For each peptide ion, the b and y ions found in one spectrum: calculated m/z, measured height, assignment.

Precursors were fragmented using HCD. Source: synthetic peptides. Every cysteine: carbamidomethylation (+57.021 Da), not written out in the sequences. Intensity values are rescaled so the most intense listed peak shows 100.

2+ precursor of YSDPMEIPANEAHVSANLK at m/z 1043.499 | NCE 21
(532.309, 11) [y5],
(631.377, 5) [y6],
(723.265, 19) [b6],
(836.349, 79) [b7],
(860.938, 64) [y16^2+],
(918.451, 9) [y17^2+],
(1153.596, 5) [y11],
(1250.649, 100) [y12],
(1363.733, 11) [y13],
(1554.689, 6) [b14]

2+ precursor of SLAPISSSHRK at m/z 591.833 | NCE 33
(147.113, 2) [y1],
(201.123, 43) [b2],
(272.160, 12) [b3],
(303.214, 2) [y2],
(351.188, 4) [y6^2+],
(369.213, 5) [b4],
(407.730, 4) [y7^2+],
(440.273, 2) [y3],
(456.257, 100) [y8^2+],
(491.775, 44) [y9^2+],
(527.305, 3) [y4],
(548.317, 3) [y10^2+],
(614.337, 9) [y5],
(701.369, 37) [y6],
(814.453, 9) [y7],
(911.506, 43) [y8],
(982.543, 10) [y9]

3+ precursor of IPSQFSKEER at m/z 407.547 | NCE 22
(175.119, 1) [y1],
(211.144, 1) [b2],
(217.106, 1) [y3^2+],
(281.153, 1) [y4^2+],
(304.162, 2) [y2],
(324.669, 1) [y5^2+],
(394.719, 1) [b7^2+],
(398.203, 1) [y6^2+],
(426.235, 1) [b4],
(433.204, 1) [y3],
(459.240, 1) [b8^2+],
(462.233, 2) [y7^2+],
(505.749, 15) [y8^2+],
(523.761, 1) [b9^2+],
(554.275, 100) [y9^2+],
(561.299, 1) [y4],
(573.303, 1) [b5],
(648.331, 1) [y5],
(795.400, 2) [y6],
(923.458, 1) [y7],
(1010.490, 1) [y8]

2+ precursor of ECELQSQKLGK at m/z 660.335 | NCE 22
(147.113, 57) [y1],
(204.134, 100) [y2],
(317.218, 27) [y3],
(419.123, 37) [b3],
(515.798, 31) [y9^2+],
(595.814, 42) [y10^2+],
(788.462, 66) [y7],
(901.547, 48) [y8],
(1030.589, 36) [y9],
(1116.535, 66) [b9]

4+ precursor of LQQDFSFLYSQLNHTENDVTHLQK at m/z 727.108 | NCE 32
(147.113, 12) [y1],
(242.150, 100) [b2],
(263.161, 2) [y4^2+],
(275.171, 29) [y2],
(313.685, 3) [y5^2+],
(363.219, 4) [y6^2+],
(370.208, 11) [b3],
(388.255, 34) [y3],
(420.732, 2) [y7^2+],
(477.754, 2) [y8^2+],
(485.235, 12) [b4],
(525.314, 29) [y4],
(588.627, 5) [y15^3+],
(592.799, 2) [y10^2+],
(626.362, 37) [y5],
(632.304, 9) [b5],
(642.982, 6) [y16^3+],
(661.328, 15) [y11^2+],
(680.676, 3) [y17^3+],
(718.350, 22) [y12^2+],
(719.336, 24) [b6],
(725.430, 21) [y6],
(774.892, 22) [y13^2+],
(838.921, 12) [y14^2+],
(840.457, 10) [y7],
(866.404, 24) [b7],
(877.754, 6) [b22^3+],
(882.437, 97) [y15^2+],
(920.440, 2) [b23^3+],
(954.500, 11) [y8],
(963.969, 92) [y16^2+],
(979.488, 8) [b8],
(1020.511, 34) [y17^2+],
(1083.543, 10) [y9],
(1094.045, 13) [y18^2+],
(1137.561, 11) [y19^2+],
(1184.591, 20) [y10],
(1211.095, 6) [y20^2+],
(1268.609, 2) [y21^2+],
(1321.650, 11) [y11],
(1435.692, 9) [y12],
(1548.776, 3) [y13]

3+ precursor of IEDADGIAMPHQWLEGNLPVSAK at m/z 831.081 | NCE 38
(147.113, 28) [y1],
(218.150, 19) [y2],
(243.134, 56) [b2],
(251.155, 5) [y5^2+],
(305.182, 65) [y3],
(358.161, 42) [b3],
(404.250, 8) [y4],
(429.198, 3) [b4],
(501.303, 100) [y5],
(544.225, 6) [b5],
(601.246, 5) [b6],
(614.387, 8) [y6],
(739.891, 5) [y13^2+],
(785.452, 17) [y8],
(788.418, 3) [y14^2+],
(914.494, 10) [y9],
(1027.578, 12) [y10],
(1213.658, 12) [y11],
(1341.716, 4) [y12],
(1575.828, 5) [y14]

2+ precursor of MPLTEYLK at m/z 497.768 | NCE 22
(147.113, 4) [y1],
(229.101, 7) [b2],
(260.197, 1) [y2],
(342.185, 7) [b3],
(383.721, 4) [y6^2+],
(432.247, 100) [y7^2+],
(443.232, 1) [b4],
(552.303, 3) [y4],
(572.275, 1) [b5],
(653.350, 14) [y5],
(735.338, 1) [b6],
(766.435, 23) [y6],
(848.422, 2) [b7],
(863.487, 65) [y7]

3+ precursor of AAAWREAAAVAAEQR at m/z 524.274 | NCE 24
(143.081, 16) [b2],
(175.119, 3) [y1],
(214.119, 3) [b3],
(216.614, 1) [y3^2+],
(252.132, 3) [y4^2+],
(278.653, 1) [b5^2+],
(287.651, 17) [y5^2+],
(303.178, 11) [y2],
(337.185, 18) [y6^2+],
(343.174, 2) [b6^2+],
(372.704, 4) [y7^2+],
(378.693, 10) [b7^2+],
(408.222, 1) [y8^2+],
(414.212, 31) [b8^2+],
(432.220, 24) [y3],
(449.730, 45) [b9^2+],
(499.264, 35) [b10^2+],
(503.257, 68) [y4],
(534.783, 14) [b11^2+],
(556.299, 2) [b5],
(570.301, 3) [b12^2+],
(574.294, 100) [y5],
(586.313, 3) [y11^2+],
(673.363, 20) [y6],
(679.352, 11) [y12^2+],
(685.342, 4) [b6],
(714.871, 32) [y13^2+],
(744.400, 8) [y7],
(750.389, 4) [y14^2+],
(756.379, 8) [b7],
(815.437, 2) [y8],
(827.416, 15) [b8],
(898.453, 43) [b9],
(997.521, 8) [b10],
(1068.558, 1) [b11]